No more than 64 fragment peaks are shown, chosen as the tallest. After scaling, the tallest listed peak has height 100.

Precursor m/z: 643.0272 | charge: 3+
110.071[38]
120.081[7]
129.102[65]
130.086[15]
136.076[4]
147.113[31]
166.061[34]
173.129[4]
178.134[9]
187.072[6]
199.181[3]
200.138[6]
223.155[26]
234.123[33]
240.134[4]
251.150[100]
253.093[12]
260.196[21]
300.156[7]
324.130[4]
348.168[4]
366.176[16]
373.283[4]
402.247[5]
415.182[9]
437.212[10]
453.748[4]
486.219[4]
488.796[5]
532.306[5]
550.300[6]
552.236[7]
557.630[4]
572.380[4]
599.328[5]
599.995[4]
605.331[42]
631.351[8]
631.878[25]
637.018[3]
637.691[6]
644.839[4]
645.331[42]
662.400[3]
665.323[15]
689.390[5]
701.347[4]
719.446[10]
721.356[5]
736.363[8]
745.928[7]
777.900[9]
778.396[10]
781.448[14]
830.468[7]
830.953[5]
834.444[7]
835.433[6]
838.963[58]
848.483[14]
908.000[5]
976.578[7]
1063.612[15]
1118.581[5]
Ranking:
* LHDALDAKSKEFAQIIK	confident
Mods: none; Formula: C87H143N23O26; Calculated monoisotopic mass: 1926.0575 Da; Organism: Homo sapiens
Interpreted peaks:
251.15: b_2
129.10: y_1-H2O
838.96: y_15++
605.33: y_16+++
110.07: imm H
147.11: y_1
223.16: a_2
631.88: y_11++
260.20: y_2
366.18: b_3
130.09: y_1-NH3
665.32: b_6
1063.61: y_9
781.45: y_14++
848.48: y_7
253.09: internal HD
719.45: y_6
778.40: b_14++ isotope
437.21: b_4
415.18: internal DALD
777.90: b_14++
736.36: b_7
834.44: b_15++
745.93: y_13++
976.58: y_8
120.08: imm F
830.47: y_7-H2O
300.16: internal DAL
200.14: internal AK
187.07: internal DA
550.30: b_5
532.31: y_9++
488.80: y_8++
689.39: y_12++
572.38: y_5
373.28: y_3
324.13: internal HDA
348.17: b_3-H2O
637.02: precursor-H2O+++

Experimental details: organism=Homo sapiens. Peptides were produced with trypsin as the protease. These are HCD spectra.